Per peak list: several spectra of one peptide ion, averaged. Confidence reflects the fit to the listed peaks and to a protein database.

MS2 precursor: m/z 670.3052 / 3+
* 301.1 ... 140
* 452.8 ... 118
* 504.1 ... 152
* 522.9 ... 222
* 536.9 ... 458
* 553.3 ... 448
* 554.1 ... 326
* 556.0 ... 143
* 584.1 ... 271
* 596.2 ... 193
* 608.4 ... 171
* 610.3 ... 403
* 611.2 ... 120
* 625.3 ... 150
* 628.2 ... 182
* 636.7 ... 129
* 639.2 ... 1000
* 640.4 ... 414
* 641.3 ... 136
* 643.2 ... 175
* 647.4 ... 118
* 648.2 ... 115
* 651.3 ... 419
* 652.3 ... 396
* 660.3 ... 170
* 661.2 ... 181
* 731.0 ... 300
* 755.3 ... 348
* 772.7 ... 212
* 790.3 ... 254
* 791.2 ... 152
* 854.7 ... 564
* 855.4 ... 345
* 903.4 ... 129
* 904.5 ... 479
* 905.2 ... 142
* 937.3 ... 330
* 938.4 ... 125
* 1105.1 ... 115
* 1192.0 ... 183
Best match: FESHC[+57.0215]GWPAFFDNLPGK
Estimated confidence: very high, 99%
Modified residues: carbamidomethylation on C5
Elemental formula: C94H125N23O25S
Share of listed intensity explained: 38%
From protein: Uncharacterized protein C216.04c (SPBC216.04c, Q9Y7K1)
Protein positions: 63-79
Order not shown by the fragments: F1-H4, G6-W7, P8-A9, D12-L14, G16-K17
Assignments: 301.1 is y3, 452.8 is b7++, 536.9 is b9++, 553.3 is y10++, 610.3 is b10++, 625.3 is y6-H2O, 643.2 is y6, 661.2 is b5, 755.3 is y13++, 790.3 is y7, 791.2 is y7 iso1, 854.7 is b14++, 903.4 is b15++, 937.3 is y8, 938.4 is y8 iso1

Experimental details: The sample derives from Schizosaccharomyces pombe. The peptide ions were fragmented by CID. Fragment masses are of low resolution, good to about 0.5 m/z.